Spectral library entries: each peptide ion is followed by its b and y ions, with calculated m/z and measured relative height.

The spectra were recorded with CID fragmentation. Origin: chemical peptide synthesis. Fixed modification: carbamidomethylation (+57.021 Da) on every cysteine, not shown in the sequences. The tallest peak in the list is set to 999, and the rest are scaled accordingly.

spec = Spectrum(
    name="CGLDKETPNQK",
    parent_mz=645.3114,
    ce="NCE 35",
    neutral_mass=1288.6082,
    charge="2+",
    ms2=[(218.059,259,"b2"),(275.171,68,"y2"),(294.161,7,"y5^2"),(331.143,448,"b3"),(352.158,20,"b6^2"),(389.214,99,"y3"),(402.681,310,"b7^2"),(422.730,61,"y7^2"),(446.170,627,"b4"),(451.208,65,"b8^2"),(480.243,75,"y8^2"),(486.267,956,"y4"),(508.229,74,"b9^2"),(536.785,204,"y9^2"),(565.296,205,"y10^2"),(572.259,345,"b10^2"),(574.265,134,"b5"),(587.315,864,"y5"),(703.308,297,"b6"),(716.357,499,"y6"),(804.356,999,"b7"),(844.452,716,"y7"),(901.408,35,"b8"),(959.479,505,"y8"),(1015.451,183,"b9"),(1072.563,331,"y9"),(1129.585,26,"y10"),(1143.510,406,"b10")]
)

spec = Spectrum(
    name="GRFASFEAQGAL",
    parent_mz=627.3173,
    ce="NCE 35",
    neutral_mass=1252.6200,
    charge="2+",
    ms2=[(203.139,13,"y2"),(214.130,9,"b2"),(260.160,39,"y3"),(361.198,7,"b3"),(388.219,57,"y4"),(398.193,4,"b7^2"),(432.235,57,"b4"),(433.711,14,"b8^2"),(459.256,61,"y5"),(497.741,87,"b9^2"),(519.267,51,"b5"),(526.251,139,"b10^2"),(561.770,999,"b11^2"),(588.299,55,"y6"),(666.336,95,"b6"),(735.367,30,"y7"),(795.378,123,"b7"),(822.399,33,"y8"),(866.416,129,"b8"),(893.436,7,"y9"),(994.474,209,"b9"),(1040.505,12,"y10"),(1051.496,47,"b10"),(1122.533,26,"b11")]
)

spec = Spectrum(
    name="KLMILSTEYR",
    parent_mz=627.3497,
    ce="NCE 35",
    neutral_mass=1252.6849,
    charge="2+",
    ms2=[(175.119,3,"y1"),(242.186,70,"b2"),(300.201,9,"b5^2"),(328.156,12,"y5^2"),(338.182,530,"y2"),(373.227,72,"b3"),(394.241,5,"b7^2"),(441.240,47,"y7^2"),(467.225,50,"y3"),(486.311,228,"b4"),(540.294,12,"b9^2"),(563.302,31,"y9^2"),(568.273,151,"y4"),(599.395,346,"b5"),(655.305,681,"y5"),(686.427,58,"b6"),(768.389,870,"y6"),(787.475,24,"b7"),(881.473,522,"y7"),(916.517,379,"b8"),(1012.513,999,"y8"),(1079.581,50,"b9"),(1125.597,538,"y9")]
)

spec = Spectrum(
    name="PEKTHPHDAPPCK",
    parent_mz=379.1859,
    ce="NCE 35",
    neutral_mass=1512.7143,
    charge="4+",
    ms2=[(147.113,7,"y1"),(154.075,2,"y2^2"),(202.602,2,"y3^2"),(227.103,17,"b2"),(230.790,2,"b6^3"),(251.128,416,"y4^2"),(275.462,3,"y7^3"),(276.477,22,"b7^3"),(286.647,157,"y5^2"),(297.156,25,"b5^2"),(307.143,18,"y2"),(307.813,3,"y8^3"),(314.819,621,"b8^3"),(338.498,999,"b9^3"),(344.160,16,"y6^2"),(370.849,95,"b10^3"),(387.182,3,"y10^3"),(403.200,14,"b11^3"),(404.196,325,"y3"),(412.690,4,"y7^2"),(414.212,78,"b7^2"),(429.880,5,"y11^3"),(456.245,9,"b4"),(456.544,9,"b12^3"),(461.216,57,"y8^2"),(471.725,265,"b8^2"),(472.894,76,"y12^3"),(501.249,482,"y4"),(507.244,501,"b9^2"),(529.745,5,"y9^2"),(555.770,18,"b10^2"),(572.286,42,"y5"),(593.304,7,"b5"),(604.296,12,"b11^2"),(687.313,4,"y6"),(690.357,2,"b6"),(827.416,1,"b7")]
)